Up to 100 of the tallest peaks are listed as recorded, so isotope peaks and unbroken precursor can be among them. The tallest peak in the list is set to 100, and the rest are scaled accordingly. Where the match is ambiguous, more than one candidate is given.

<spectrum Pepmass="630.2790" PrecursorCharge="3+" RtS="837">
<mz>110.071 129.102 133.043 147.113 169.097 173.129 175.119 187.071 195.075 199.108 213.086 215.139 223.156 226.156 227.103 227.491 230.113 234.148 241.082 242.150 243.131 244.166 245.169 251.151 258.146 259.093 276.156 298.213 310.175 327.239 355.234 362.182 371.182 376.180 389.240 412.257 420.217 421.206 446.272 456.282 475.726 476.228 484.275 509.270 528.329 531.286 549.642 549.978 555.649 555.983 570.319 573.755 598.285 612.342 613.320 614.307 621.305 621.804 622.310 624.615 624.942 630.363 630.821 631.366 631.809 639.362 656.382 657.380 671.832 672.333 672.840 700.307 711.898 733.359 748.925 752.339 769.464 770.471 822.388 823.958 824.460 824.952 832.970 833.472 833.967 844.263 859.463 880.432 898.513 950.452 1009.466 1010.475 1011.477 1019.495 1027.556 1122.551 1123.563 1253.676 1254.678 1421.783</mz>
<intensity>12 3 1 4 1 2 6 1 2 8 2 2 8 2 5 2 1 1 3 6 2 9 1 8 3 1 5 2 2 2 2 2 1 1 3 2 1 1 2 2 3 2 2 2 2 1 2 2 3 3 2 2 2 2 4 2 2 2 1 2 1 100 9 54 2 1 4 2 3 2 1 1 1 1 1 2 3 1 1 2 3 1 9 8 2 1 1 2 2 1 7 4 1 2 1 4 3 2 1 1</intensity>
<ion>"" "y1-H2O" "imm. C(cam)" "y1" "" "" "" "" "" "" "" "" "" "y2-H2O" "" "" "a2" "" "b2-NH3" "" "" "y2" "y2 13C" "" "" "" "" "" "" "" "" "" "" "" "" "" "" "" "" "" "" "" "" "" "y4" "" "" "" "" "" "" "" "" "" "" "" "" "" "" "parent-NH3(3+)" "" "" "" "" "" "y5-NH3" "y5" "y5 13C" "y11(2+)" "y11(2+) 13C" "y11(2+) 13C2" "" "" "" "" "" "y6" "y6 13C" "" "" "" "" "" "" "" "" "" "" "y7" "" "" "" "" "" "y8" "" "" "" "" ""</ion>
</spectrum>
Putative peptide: QEEC[+57.0215]GEEEELQQRPK
Estimated confidence: almost certain, 99%
Elemental formula: C75H121N23O32S; Precursor mass error: -6.2 ppm; Bonds covered: 8 of 14; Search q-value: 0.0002; From protein: Trichohyalin (TCHH, A0A3Q1LZM5); Protein's organism: Bos taurus

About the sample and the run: Sample species: Bos taurus. Experimental condition: strain: Holstein; material: rumen epithelium. The digest was prepared with trypsin. For these measurements the instrument was Q Exactive HF and fragmentation was done by HCD.